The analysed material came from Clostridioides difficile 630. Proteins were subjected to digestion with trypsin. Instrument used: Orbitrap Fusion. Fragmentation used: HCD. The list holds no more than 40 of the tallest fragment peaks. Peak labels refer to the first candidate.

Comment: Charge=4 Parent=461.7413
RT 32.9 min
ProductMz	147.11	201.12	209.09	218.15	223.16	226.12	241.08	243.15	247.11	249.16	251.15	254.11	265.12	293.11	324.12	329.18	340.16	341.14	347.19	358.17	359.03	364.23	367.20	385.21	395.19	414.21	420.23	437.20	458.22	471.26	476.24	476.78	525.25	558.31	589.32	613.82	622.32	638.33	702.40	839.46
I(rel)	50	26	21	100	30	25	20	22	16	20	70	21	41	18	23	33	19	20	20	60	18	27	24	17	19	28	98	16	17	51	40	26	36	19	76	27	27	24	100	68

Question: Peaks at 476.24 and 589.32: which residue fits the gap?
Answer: The residue mass of leucine or isoleucine (L/I) is 113.08, which matches the gap of 113.08.

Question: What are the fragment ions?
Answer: y1 +K = 147.11, y2 +A = 218.15, y3 +E = 347.19, y4 +E = 476.24, y5 +L = 589.32, y6 +L = 702.40, y7 +H = 839.46, y7++ = 420.23, y8++ +L = 476.78, y9++ +Y = 558.31, b2 +NK = 243.15, b3 +D = 358.17, b4 +L = 471.26, y2-NH3 = 201.12, y3-H2O = 329.18, y4-H2O = 458.22, y10-H2O++ = 613.82, b2-NH3 = 226.12, b3-H2O = 340.16, b3-NH3 = 341.14, int LH-CO = 223.16, int LH = 251.15, int EY-CO = 265.12, int EY = 293.11, int LHL = 364.23, int YLH = 414.21

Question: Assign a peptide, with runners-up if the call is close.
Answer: {"NKDLEEYLHLLEEAK": "confident, 99%"}

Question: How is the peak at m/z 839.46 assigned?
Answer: It is y7 at m/z 839.46: the last 7 residues (HLLEEAK), charge 1+.

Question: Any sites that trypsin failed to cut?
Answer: The count is 1, after K2.